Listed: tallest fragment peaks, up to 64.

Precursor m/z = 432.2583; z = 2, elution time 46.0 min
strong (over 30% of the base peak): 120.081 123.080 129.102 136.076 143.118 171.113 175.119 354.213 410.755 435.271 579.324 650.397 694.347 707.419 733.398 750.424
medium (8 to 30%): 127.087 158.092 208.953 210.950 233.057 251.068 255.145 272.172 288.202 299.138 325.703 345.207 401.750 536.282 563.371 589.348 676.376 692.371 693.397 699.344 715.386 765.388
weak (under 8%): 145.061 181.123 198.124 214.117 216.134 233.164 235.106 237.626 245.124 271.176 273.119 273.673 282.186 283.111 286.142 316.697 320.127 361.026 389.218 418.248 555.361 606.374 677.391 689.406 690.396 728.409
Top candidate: no confident match

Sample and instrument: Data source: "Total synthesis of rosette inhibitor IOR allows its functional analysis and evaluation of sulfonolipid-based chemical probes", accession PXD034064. The digestion used trypsin.